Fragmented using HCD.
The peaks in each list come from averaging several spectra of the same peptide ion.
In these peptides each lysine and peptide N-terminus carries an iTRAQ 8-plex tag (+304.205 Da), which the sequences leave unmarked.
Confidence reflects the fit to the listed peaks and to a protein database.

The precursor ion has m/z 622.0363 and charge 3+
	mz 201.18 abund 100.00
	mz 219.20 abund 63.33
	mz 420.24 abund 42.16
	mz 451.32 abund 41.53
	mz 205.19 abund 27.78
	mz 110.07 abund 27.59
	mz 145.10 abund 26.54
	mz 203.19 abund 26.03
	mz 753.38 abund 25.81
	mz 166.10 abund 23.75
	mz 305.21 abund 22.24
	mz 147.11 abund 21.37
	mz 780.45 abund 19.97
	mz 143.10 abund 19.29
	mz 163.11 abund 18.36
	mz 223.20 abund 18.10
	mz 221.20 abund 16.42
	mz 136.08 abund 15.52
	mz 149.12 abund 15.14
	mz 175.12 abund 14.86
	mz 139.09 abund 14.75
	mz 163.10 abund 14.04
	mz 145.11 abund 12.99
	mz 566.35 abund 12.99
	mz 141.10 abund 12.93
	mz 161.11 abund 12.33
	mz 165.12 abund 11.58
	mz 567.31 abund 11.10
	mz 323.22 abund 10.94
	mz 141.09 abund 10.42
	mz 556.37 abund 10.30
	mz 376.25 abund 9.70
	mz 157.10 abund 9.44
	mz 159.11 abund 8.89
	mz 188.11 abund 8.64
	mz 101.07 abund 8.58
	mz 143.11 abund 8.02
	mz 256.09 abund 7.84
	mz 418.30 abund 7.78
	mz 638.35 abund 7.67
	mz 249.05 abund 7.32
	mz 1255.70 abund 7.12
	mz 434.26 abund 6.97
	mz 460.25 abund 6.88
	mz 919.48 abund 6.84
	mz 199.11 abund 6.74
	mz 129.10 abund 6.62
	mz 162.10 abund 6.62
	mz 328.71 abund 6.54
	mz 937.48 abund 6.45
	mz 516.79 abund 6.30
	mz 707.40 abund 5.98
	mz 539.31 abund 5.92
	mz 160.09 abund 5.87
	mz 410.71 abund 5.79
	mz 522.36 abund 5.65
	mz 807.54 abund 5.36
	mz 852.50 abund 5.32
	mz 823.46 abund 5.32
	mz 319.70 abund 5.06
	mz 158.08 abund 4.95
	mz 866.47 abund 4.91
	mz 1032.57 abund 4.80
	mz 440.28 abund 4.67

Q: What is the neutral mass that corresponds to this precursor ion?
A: Computed: 1863.087 Da. Method: (m/z − 1.00728) × 3.

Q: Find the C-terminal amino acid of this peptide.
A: K (lysine).

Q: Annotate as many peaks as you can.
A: 451.32 y1; 566.35 y2; 556.37 y4 2+; 420.24 b1; 567.31 b2; 638.35 b3; 753.38 b4; 707.40 b7 2+; 539.31 a2; 305.21 tag ion

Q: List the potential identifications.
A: DFAN[+0.9840]LKDK, 99%